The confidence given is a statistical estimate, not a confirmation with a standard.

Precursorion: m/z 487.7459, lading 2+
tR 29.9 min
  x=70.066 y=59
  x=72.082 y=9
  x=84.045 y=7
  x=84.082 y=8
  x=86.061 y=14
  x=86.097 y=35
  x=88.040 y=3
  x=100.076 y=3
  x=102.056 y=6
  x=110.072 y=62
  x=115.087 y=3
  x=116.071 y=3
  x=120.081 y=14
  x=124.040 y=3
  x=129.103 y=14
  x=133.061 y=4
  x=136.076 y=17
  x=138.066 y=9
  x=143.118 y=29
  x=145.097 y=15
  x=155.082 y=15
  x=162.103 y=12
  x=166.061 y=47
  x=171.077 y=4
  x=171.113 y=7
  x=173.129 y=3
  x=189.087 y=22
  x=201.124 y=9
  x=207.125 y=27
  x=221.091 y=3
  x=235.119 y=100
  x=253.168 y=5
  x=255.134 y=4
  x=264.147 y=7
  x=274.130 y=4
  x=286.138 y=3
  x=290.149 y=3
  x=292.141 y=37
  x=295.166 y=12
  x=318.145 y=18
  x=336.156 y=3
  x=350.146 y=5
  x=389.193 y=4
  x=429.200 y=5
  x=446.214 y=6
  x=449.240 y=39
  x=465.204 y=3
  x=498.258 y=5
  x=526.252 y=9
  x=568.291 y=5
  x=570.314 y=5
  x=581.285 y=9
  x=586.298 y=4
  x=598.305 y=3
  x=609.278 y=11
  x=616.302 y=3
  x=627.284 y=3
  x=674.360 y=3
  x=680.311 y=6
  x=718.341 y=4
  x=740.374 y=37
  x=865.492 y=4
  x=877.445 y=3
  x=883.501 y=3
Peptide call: PHPGHPGYI (95%)
Modified residues: none; Error: +0.3 ppm; Matched intensity: 60%; Order taken from the database: P1-H2, P3-G4, P6-G7, Y8-I9
Matched peaks:
ion	m/z
Imm-P	70.07
Imm-L/I	86.10
Imm-H	110.07
Imm-Y	136.08
int. PG	155.08
a2	207.13
int. GY	221.09
b2	235.12
int. HPG	292.14
y2	295.17
int. PGY	318.15
b4	389.19
int. HPGH	429.20
int. PGHPG	446.21
y4	449.24
a5	498.26
b5	526.25
y5	586.30
int. PGHPGY	609.28
y7	740.37

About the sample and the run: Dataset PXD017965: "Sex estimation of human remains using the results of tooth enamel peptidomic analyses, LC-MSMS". This sample is of Homo sapiens origin. The study tests whether LC-MS/MS peptidomics of tooth enamel can estimate the sex of human remains by detecting X- and Y-chromosome amelogenin peptides. Teeth from 23 individuals of different archaeological age, preservation state and tooth generation (deciduous and permanent) were acid-etched and analysed. Two teeth were etched three times in succession; the others were etched once. Conditions of this sample: material: tooth enamel (archaeological remains). Enzyme field: none; sample not digested. The peptides were measured on Q Exactive.